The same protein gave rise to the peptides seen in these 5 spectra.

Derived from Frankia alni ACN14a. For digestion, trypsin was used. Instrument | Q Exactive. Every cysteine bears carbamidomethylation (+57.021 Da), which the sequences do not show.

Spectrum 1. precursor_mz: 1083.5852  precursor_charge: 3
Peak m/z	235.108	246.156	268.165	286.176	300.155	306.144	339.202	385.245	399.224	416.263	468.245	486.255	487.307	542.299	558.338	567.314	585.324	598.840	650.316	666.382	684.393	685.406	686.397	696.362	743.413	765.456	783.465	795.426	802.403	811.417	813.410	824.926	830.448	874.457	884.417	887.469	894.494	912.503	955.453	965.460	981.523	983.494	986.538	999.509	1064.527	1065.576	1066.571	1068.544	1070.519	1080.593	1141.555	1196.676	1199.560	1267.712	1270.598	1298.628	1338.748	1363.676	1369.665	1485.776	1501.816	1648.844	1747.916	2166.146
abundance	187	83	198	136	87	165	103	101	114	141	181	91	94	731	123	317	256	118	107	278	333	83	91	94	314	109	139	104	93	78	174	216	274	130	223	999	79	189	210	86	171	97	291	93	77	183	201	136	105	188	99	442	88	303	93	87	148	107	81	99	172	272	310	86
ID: VSVVAEVVESVGSDKYVYAALPVGSGQAAGLAR
Confidence in the match: fairly confident, 90%
Identified fragments: 235.108: int. YA, 246.156: y2, 268.165: b3-18, 286.176: b3, 300.155: int. VAE, 306.144: int. YAA, 385.245: b4, 399.224: int. VVAE, 416.263: y4, 542.299: y12^2+, 558.338: y6, 567.314: b6-18, 585.324: b6, 598.840: y13^2+, 666.382: b7-18, 684.393: b7, 686.397: y7, 743.413: y8, 765.456: b8-18, 783.465: b8, 824.926: b16^2+, 830.448: y9, 874.457: b17^2+, 887.469: y10, 894.494: b9-18, 912.503: b9, 981.523: b10-18, 986.538: y11, 1065.576: y12-18, 1066.571: y12-17, 1080.593: b11-18, 1196.676: y13, 1267.712: y14, 1338.748: y15, 1485.776: b15, 1501.816: y16, 1648.844: b16, 1747.916: b17, 2166.146: b21

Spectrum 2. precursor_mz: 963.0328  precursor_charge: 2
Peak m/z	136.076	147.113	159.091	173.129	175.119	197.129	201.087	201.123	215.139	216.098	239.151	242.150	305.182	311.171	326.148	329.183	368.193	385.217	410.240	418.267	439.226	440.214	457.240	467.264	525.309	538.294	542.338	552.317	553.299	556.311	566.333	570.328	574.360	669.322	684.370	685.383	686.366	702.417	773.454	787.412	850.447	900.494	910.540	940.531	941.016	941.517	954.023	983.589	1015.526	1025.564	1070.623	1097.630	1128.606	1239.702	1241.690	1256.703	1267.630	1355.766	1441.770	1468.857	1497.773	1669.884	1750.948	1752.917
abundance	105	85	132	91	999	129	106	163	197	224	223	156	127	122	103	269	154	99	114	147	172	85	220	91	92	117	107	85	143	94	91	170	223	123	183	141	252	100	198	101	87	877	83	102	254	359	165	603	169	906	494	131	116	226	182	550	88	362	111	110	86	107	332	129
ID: VREVAELLDLTPWLDR
Confidence in the match: confident, 99%
Identified fragments: 159.091: immonium W, 175.119: y1, 197.129: int. LT-18, 201.087: int. AE, 215.139: int. LT, 239.151: b2-17, 368.193: b3-17, 385.217: b3, 467.264: b4-17, 538.294: b5-17, 684.370: b6, 686.366: y5, 787.412: y6, 900.494: y7, 910.540: b8, 954.023: prec-18^2+, 1015.526: y8, 1025.564: b9, 1128.606: y9, 1239.702: b11, 1241.690: y10, 1441.770: y12, 1669.884: y14, 1750.948: b15
Probably mixed in: AGISQIVWSPIAQGVLTGK (2+, m/z 963.05): 147.113: y1, 242.150: b3, 305.182: y3, 329.183: b4, 418.267: y4, 457.240: b5, 570.328: b6, 574.360: y6, 702.417: y7, 773.454: y8, 983.589: y10, 1070.623: y11, 1256.703: y12, 1355.766: y13, 1468.857: y14

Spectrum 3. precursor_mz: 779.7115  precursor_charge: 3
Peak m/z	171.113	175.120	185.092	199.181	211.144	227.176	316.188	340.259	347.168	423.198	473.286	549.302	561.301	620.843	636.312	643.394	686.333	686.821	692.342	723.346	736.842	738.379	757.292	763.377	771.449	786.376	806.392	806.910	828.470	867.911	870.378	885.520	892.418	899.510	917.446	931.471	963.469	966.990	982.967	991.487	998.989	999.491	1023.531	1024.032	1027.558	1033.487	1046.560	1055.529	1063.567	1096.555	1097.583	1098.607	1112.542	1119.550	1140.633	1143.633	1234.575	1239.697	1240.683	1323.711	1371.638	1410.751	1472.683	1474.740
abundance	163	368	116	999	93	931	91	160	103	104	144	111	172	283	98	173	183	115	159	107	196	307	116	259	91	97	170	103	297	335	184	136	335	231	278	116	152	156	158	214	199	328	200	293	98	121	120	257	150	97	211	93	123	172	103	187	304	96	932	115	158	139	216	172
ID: LGTTMVYVTHDQVEAMTLGDR
Confidence in the match: confident, 99%
Identified fragments: 171.113: b2, 175.120: y1, 347.168: y3, 561.301: y5, 692.342: y6, 736.842: y13^2+, 763.377: y7, 786.376: y14^2+, 867.911: y15^2+, 892.418: y8, 917.446: y16^2+, 982.967: y17^2+, 991.487: y9, 1033.487: y18^2+, 1119.550: y10, 1234.575: y11, 1371.638: y12, 1472.683: y13
Probably mixed in: ILLAGDAAHSM(+15.99)PPFAGQGLGAGLR (3+, m/z 779.41): 227.176: b2, 340.259: b3, 473.286: y5, 643.394: y7, 771.449: y8, 828.470: y9, 899.510: y10, 1096.555: b11, 1143.633: y12, 1240.683: y13

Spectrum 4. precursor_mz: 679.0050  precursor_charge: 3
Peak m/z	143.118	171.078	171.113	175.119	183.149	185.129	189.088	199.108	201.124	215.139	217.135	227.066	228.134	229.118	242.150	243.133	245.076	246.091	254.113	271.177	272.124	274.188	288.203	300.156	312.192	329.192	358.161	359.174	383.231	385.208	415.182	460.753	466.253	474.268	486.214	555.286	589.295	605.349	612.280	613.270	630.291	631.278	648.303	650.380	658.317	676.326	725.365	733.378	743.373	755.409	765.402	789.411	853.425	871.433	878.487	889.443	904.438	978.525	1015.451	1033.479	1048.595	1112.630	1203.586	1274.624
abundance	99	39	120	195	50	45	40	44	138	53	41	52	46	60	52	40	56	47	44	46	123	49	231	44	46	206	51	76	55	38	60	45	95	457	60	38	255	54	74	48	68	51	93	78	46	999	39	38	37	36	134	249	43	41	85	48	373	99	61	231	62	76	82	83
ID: STTLNMIAGLEDISDGELR
Confidence in the match: confident, 99%
Identified fragments: 143.118: int. GL-28, 171.078: b2-18, 171.113: int. GL, 175.119: y1, 185.129: int. IA, 189.088: b2, 201.124: int. IS, 215.139: int. TL, 227.066: int. ED-18, 228.134: int. LN, 229.118: int. DI, 242.150: int. IAG, 243.133: int. LE, 245.076: int. ED, 246.091: int. NM, 271.177: y2-17, 272.124: b3-18, 288.203: y2, 300.156: int. GLE, 358.161: int. LED, 359.174: int. LNM, 385.208: b4-18, 415.182: int. GLED, 474.268: y4, 589.295: y5, 630.291: b6-18, 631.278: b6-17, 648.303: b6, 658.317: y6-18, 676.326: y6, 743.373: b7-18, 789.411: y7, 871.433: b9-18, 889.443: b9, 904.438: y8, 1033.479: y9, 1203.586: y11, 1274.624: y12
Probably mixed in: TPLAVVEEFGLIDALHPGR (3+, m/z 678.71): 199.108: b2, 312.192: b3, 329.192: y3, 383.231: b4, 466.253: y4, 765.402: y7, 878.487: y8, 1048.595: y10

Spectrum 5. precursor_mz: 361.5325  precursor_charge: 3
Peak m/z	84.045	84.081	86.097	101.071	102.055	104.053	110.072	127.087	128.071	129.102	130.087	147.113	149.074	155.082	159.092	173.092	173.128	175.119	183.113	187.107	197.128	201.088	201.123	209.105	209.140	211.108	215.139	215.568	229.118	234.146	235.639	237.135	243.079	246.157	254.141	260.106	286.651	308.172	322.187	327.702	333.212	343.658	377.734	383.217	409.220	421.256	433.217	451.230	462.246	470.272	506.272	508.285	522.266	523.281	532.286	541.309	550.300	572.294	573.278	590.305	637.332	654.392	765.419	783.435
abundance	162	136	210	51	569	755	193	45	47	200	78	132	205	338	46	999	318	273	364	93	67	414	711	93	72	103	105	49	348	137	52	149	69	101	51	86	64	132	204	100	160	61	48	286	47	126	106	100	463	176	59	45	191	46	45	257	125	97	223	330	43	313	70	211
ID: AEVELAHVSK
Confidence in the match: confident, 99%
Identified fragments: 84.045: immonium E-18, 84.081: immonium K-17, 86.097: immonium L/I, 102.055: immonium E, 110.072: immonium H, 129.102: y1-18, 130.087: y1-17, 147.113: y1, 173.092: a2, 201.088: b2, 234.146: y2, 235.639: y4^2+, 308.172: int. AHV, 322.187: int. LAH, 327.702: y6^2+, 333.212: y3, 383.217: y7-18^2+, 421.256: int. LAHV, 451.230: int. ELAH, 470.272: y4, 506.272: y9^2+, 541.309: y5, 654.392: y6, 765.419: y7-18, 783.435: y7

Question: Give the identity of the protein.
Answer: Sugar transport protein (ABC superfamily, atp_bind) (N-terminal) putative phenotypic repressor of mal operon (C-terminal) (FRAAL3762, Q0RJA7).

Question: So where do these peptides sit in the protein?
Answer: AEVELAHVSK (2-11), STTLNMIAGLEDISDGELR (44-62), VREVAELLDLTPWLDR (115-130), LGTTMVYVTHDQVEAMTLGDR (184-204), VSVVAEVVESVGSDKYVYAALPVGSGQAAGLAR (325-357).

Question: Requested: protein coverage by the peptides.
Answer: Coverage by residue: 99 of 415 (24%).